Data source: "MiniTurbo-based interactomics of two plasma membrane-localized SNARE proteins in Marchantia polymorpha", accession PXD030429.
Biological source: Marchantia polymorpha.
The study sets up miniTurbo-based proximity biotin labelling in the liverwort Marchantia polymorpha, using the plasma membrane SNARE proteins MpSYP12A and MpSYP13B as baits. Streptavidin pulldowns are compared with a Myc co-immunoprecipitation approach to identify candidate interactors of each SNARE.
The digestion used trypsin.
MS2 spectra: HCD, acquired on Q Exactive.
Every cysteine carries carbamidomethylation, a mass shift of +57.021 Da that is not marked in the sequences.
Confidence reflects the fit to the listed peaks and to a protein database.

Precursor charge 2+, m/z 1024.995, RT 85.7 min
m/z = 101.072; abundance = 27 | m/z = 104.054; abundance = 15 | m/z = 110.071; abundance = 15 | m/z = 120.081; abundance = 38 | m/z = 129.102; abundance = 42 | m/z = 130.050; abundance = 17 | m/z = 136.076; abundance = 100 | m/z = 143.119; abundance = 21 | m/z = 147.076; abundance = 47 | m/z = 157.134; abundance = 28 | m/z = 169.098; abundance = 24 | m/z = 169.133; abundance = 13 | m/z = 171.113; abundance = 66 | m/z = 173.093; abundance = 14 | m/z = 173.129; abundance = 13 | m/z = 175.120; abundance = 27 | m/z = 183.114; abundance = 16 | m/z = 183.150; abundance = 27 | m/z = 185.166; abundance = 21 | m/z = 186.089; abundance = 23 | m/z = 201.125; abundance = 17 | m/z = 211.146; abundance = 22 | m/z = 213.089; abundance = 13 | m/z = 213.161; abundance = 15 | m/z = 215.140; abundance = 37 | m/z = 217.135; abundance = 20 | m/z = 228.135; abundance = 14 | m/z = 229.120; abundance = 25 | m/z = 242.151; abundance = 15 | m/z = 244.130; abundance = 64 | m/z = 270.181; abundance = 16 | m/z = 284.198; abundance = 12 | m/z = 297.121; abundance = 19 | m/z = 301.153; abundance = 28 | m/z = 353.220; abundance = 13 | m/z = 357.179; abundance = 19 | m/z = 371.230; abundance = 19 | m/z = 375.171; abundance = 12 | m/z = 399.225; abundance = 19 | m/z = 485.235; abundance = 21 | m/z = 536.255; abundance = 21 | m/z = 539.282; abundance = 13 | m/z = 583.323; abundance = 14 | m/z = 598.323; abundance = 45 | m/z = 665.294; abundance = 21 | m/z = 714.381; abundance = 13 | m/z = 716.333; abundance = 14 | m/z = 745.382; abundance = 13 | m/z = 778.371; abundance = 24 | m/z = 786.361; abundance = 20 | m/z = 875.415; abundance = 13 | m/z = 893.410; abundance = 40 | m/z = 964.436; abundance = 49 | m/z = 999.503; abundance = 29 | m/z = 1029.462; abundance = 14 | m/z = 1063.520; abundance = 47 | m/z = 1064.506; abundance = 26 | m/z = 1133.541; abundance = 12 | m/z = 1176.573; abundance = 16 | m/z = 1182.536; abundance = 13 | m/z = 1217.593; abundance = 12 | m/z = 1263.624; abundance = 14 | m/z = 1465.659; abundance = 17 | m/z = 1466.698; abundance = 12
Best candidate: VAVEGQSDSIVADIEDM(ox)VR
Confidence: very high
Not ruled out: -
Mods: oxidation on M17
Monoisotopic mass: 2047.9732 Da
Matched intensity: 34%
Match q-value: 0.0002
Fragment matches: immonium Q at 101.07, immonium M at 104.05, a2 at 143.12, b2 at 171.11, y1 at 175.12, b3 at 270.18, IVA internal at 284.20, AVEG internal at 357.18, a4 at 371.23, b4 at 399.23, y4 at 536.26, y5 at 665.29, y6-CH4SO at 714.38, y6 at 778.37, b8 at 786.36, y7 at 893.41, y8 at 964.44, y9 at 1063.52, y10 at 1176.57, y11 at 1263.62, y13 at 1465.66